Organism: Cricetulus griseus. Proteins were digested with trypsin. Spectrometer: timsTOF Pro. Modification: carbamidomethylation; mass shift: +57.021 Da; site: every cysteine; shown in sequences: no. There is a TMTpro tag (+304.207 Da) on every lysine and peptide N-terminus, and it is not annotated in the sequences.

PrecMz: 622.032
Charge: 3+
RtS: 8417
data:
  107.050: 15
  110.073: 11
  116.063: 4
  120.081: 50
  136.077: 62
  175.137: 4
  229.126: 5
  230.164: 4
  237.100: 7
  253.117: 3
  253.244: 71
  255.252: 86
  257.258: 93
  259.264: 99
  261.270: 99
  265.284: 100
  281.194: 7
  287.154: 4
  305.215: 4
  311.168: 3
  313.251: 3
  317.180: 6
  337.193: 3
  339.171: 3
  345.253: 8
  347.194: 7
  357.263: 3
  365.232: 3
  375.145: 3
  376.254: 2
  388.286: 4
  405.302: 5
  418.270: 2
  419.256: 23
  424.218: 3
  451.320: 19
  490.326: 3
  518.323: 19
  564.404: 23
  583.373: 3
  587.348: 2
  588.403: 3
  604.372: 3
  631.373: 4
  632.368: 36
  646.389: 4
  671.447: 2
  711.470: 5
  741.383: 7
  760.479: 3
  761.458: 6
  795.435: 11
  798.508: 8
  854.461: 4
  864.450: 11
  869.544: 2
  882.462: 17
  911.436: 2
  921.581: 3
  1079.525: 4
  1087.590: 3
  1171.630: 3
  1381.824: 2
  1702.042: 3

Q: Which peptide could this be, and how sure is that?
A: NVNYSLASFLK, 0.99

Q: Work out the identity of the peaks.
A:
y1: 451.320
y2: 564.404
y3: 711.470
y4: 798.508
y5: 869.544
b1: 419.256
b2: 518.323
b3: 632.368
b4: 795.435
b5: 882.462
b5-H2O: 864.450
a2: 490.326
a3: 604.372
immonium F: 120.081
immonium Y: 136.077
intact tag: 305.215